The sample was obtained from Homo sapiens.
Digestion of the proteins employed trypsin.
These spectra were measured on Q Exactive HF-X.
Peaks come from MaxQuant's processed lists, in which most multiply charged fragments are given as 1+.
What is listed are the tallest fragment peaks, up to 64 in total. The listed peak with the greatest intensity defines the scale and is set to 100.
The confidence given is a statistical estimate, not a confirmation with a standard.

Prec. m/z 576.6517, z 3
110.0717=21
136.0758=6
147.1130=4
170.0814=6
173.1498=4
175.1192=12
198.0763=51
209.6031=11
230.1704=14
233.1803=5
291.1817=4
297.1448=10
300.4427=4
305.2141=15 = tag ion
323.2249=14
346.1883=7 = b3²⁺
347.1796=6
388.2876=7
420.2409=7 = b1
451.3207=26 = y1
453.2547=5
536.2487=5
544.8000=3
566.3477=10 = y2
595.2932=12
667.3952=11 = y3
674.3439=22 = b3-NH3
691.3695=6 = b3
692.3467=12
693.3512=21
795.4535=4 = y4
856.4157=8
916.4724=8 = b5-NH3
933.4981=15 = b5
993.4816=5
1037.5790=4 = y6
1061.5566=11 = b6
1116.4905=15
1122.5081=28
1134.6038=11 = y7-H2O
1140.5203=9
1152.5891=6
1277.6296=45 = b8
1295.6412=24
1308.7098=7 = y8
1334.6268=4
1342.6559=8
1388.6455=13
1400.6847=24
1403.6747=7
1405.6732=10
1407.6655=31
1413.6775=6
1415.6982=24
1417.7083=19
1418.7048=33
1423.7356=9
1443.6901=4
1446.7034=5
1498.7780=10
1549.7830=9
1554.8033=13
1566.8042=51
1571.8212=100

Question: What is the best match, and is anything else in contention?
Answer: (tmtpro)-DRDLEQTDK(tmtpro) (secure)

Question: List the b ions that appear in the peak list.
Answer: b1, b3, b5, b6 and b8.

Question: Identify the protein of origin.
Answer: Microtubule-associated protein 1A (MAP1A, P78559), residues 1520 to 1528.

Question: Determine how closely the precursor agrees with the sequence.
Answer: The calculated m/z equals 576.6522; accordingly, the error equals -0.8 ppm.